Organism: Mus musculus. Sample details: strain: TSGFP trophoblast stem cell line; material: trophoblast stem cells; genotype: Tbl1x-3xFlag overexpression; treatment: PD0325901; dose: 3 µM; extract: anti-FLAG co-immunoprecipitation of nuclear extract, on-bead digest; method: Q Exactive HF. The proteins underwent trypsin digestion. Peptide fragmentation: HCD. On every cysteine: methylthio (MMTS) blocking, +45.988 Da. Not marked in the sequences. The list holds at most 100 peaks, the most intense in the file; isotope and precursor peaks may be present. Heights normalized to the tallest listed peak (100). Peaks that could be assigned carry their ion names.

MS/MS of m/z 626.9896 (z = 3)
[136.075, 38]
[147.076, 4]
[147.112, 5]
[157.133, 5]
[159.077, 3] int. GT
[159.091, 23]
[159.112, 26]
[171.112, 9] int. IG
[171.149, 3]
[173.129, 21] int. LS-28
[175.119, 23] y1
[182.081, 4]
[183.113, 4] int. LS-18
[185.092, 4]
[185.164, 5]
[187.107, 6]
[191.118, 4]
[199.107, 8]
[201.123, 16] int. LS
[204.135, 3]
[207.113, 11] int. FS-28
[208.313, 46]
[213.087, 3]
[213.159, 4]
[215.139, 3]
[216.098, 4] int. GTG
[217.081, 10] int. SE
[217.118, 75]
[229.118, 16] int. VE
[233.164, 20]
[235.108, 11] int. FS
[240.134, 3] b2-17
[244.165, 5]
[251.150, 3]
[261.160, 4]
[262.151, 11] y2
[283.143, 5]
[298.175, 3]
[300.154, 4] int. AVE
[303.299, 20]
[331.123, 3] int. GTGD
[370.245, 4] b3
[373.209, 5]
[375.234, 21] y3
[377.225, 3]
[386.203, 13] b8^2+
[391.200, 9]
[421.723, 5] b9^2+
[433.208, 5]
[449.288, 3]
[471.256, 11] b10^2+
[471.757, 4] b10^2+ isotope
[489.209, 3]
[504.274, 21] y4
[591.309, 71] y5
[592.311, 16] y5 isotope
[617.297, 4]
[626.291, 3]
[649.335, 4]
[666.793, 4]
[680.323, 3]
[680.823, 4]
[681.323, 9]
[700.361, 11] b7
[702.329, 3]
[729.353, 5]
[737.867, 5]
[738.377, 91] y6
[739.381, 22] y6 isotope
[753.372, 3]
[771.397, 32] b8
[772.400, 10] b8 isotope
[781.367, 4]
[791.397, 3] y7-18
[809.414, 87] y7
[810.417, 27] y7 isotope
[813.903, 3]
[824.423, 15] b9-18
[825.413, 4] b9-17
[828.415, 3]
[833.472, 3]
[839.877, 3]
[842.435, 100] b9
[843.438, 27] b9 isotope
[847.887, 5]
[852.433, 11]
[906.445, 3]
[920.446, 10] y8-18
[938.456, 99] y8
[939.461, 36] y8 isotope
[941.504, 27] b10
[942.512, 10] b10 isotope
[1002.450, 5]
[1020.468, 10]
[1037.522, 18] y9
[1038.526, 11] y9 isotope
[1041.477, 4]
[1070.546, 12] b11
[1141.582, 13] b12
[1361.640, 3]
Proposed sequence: KQIGTGDAAVEAFSELSR
Confidence: 99%
Modifications: none
Formula: C80H131N23O29
Precursor error: -0.7 ppm
Share of listed intensity explained: 68%
Source protein: Protein ELYS (Ahctf1, Q8CJF7)
Protein positions: 1385-1402